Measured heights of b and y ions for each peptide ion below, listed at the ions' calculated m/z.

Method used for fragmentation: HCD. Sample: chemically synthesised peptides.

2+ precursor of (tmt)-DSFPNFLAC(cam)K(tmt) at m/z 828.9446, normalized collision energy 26
345.197 45 b1+
376.276 18 y1+
432.229 28 b2+
536.306 31 y2+
539.799 7 y7++
579.298 84 b3+
607.344 34 y3+
613.334 2 y8++
676.350 4 b4+
720.428 17 y4+
790.393 12 b5+
867.496 11 y5+
937.462 16 b6+
981.539 6 y6+
1050.546 19 b7+
1078.592 100 y7+
1121.583 17 b8+
1225.660 14 y8+
1281.614 8 b9+
1312.692 30 y9+

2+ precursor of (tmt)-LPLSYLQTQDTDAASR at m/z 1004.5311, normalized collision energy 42
175.119 44 y1+
262.151 10 y2+
333.188 8 y3+
343.254 75 b1+
404.225 100 y4+
440.307 11 b2+
519.252 7 y5+
553.391 13 b3+
603.291 1 y11++
620.300 32 y6+
640.423 19 b4+
735.327 4 y7+
803.486 15 b5+
863.385 2 y8+
916.570 4 b6+
964.433 4 y9+
1044.629 1 b7+
1092.492 2 y10+
1205.576 3 y11+
1455.671 2 y13+
1665.808 2 y15+

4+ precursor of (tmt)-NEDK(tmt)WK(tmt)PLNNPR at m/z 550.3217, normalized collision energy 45
175.119 72 y1+
272.172 46 y2+
344.213 22 b1+
355.701 2 y6++
386.215 10 y3+
473.256 31 b2+
496.964 24 b6+++
500.258 18 y4+
529.315 6 b7+++
534.330 8 y7++
537.668 9 y9+++
566.314 11 b5++
567.010 5 b8+++
588.283 74 b3+
605.024 9 b9+++
613.342 11 y5+
627.369 7 y8++
643.038 4 b10+++
710.394 100 y6+
744.943 3 b6++
945.541 18 b4+
1067.652 7 y7+
1131.620 5 b5+
1253.732 5 y8+

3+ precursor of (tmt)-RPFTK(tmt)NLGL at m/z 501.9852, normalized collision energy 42
132.102 94 y1+
189.123 100 y2+
193.639 50 b1++
302.207 22 y3+
315.700 11 b3++
366.224 11 b4++
386.271 83 b1+
387.258 28 y5++
544.853 39 b5++
559.842 17 y8++
601.874 94 b6++
630.393 11 b3+
658.416 11 b7++
731.440 44 b4+
773.508 22 y5+
874.556 17 y6+
1118.677 33 y8+

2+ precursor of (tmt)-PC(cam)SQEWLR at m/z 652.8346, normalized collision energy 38
175.119 100 y1+
288.203 13 y2+
474.282 33 y3+
487.254 21 b2+
574.286 16 b3+
702.344 36 b4+
731.383 6 y5+
818.416 11 y6+
831.387 84 b5+
978.446 11 y7+
1017.466 7 b6+

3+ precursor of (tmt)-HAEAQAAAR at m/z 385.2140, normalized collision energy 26
175.119 16 y1+
184.118 18 b1++
219.637 14 b2++
246.156 11 y2+
284.158 100 b3++
317.193 44 y3+
319.677 59 b4++
367.229 59 b1+
383.706 29 b5++
388.230 98 y4+
419.224 8 b6++
438.266 30 b2+
516.289 37 y5+
567.309 43 b3+
587.326 37 y6+
638.346 36 b4+
766.405 4 b5+

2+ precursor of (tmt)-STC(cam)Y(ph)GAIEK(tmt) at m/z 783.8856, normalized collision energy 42
317.202 54 b1+
376.276 100 y1+
418.250 37 b2+
505.318 60 y2+
578.281 36 b3+
618.402 30 y3+
689.440 17 y4+
746.461 36 y5+
821.310 12 b4+
878.332 15 b5+
949.369 31 b6+
989.491 10 y6+
1062.453 12 b7+
1191.495 9 b8+

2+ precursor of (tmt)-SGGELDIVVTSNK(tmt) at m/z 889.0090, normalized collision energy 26
317.202 17 b1+
374.224 8 b2+
376.276 24 y1+
431.245 5 b3+
490.319 17 y2+
560.288 32 b4+
577.351 31 y3+
673.372 22 b5+
678.398 57 y4+
777.467 51 y5+
788.399 100 b6+
876.535 40 y6+
901.483 39 b7+
989.619 64 y7+
1000.551 43 b8+
1099.620 33 b9+
1104.646 20 y8+
1200.667 13 b10+
1217.730 15 y9+
1287.699 4 b11+
1346.773 3 y10+
1401.742 7 b12+
1403.794 4 y11+
1460.816 8 y12+

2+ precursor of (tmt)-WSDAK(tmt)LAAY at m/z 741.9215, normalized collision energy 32
182.081 2 y1+
253.118 1 y2+
416.250 21 b1+
503.282 8 b2+
523.805 35 b5++
580.347 54 b6++
615.866 100 b7++
618.308 66 b3+
651.385 66 b8++
689.346 9 b4+
794.497 9 y5+
865.534 50 y6+
980.561 8 y7+
1046.604 3 b5+
1067.593 29 y8+

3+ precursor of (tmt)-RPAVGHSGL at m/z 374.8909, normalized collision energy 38
132.102 20 y1+
189.123 17 y2+
193.639 8 b1++
276.155 2 y3+
277.684 6 b3++
327.218 6 b4++
355.729 100 b5++
386.271 6 b1+
413.214 1 y4+
424.259 32 b6++
467.775 4 b7++
470.236 1 y5+
496.285 4 b8++
554.361 2 b3+
653.430 3 b4+
710.451 18 b5+